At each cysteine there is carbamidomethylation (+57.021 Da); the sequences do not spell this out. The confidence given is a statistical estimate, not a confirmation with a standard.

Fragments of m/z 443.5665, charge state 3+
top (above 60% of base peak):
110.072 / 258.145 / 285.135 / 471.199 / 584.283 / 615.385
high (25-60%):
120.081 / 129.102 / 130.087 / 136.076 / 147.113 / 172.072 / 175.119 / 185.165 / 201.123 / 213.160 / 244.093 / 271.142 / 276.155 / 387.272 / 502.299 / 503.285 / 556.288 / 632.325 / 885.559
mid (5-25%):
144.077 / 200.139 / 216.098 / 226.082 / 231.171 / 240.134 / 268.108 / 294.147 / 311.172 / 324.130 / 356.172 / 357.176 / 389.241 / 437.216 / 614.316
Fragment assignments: y1 +K at 147.113 | y2 +E at 276.155 | y3 +I at 389.241 | y4 +N at 503.285 | y5 +E at 632.325 | b2 +FH at 285.135 | b3 +A at 356.172 | b4 +D at 471.199 | b5 +L at 584.283 | y1-H2O at 129.102 | y1-NH3 at 130.087 | y2-H2O at 258.145 | y5-H2O at 614.316 | a5 at 556.288 | internal EN-CO at 216.098 | internal EN-H2O at 226.082 | internal EN at 244.093 | internal HAD at 324.130 | internal LEN at 357.176 | internal HADL at 437.216 | H immonium at 110.072 | F immonium at 120.081
Sequence: FHADLLENIEK
Estimated probability: 99%
Other contenders: -
Monoisotopic mass: 1327.6772 Da | Mass error: +0.3 ppm | Share of listed intensity explained: 63% | Observed mass: 1327.678 Da | Residues the ladder does not order: F1-H2

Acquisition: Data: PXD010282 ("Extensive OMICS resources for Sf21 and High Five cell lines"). Species in the dataset: Spodoptera frugiperda and Trichoplusia ni. Experimental condition: strain: Sf21; material: cells; extract: tryptic peptides, high pH reversed-phase prefractionated; method: MaxQuant Andromeda peak list, HCD FTMS. Enzymatic digestion was performed using trypsin. Fragments with a clear isotope pattern were recalculated as singly charged ions.